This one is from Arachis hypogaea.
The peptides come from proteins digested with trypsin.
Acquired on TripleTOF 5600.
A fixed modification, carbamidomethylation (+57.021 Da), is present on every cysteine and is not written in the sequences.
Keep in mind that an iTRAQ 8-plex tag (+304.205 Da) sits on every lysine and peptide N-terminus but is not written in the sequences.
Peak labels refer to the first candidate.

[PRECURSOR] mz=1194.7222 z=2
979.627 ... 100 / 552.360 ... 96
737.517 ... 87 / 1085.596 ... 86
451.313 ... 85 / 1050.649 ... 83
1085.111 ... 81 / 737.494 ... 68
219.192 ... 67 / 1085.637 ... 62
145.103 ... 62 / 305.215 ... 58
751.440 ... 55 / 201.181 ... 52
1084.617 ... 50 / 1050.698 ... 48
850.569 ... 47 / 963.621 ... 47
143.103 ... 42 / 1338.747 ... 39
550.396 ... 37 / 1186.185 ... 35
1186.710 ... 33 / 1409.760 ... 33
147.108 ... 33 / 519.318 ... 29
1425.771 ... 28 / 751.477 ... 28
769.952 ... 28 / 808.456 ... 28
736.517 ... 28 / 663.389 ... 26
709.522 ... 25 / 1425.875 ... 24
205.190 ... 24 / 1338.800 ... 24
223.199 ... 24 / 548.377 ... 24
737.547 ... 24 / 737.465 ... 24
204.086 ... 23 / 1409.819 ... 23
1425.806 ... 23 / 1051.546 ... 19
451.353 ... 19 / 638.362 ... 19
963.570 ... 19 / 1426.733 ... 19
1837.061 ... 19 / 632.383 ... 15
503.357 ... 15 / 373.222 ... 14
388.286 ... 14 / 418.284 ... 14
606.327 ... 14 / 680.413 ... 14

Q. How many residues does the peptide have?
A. Number of residues: 13.

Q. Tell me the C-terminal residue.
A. Lysine, symbol K.

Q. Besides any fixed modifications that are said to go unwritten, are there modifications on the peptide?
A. No, none.

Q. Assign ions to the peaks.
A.
451.313	y1 +K
552.360	y2 +T
680.413	y3 +Q
963.621	y6 +LVA
1338.747	y9 +PYD
1409.819	y10 +A
737.517	b1 +K
979.627	b3 +IE
1050.649	b4 +A
1425.806	b7 +PYD
769.952	b8^2 +L
1837.061	b11 +VAQ
663.389	y3-NH3
709.522	a1
1186.185	prec-NH3^2

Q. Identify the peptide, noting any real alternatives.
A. KIEAPYDLVAQTK
Probability: 0.99

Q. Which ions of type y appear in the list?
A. y1, y2, y3, y6, y9 and y10.

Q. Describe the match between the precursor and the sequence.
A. Error +4.4 ppm vs. calculated m/z 1194.7169.

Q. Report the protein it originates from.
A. Pyridoxal 5'-phosphate synthase-like subunit PDX1 (Ahy_B09g094862, A0A444XCB7), residues 202 to 214 (not unique: other genes encoding it, 1).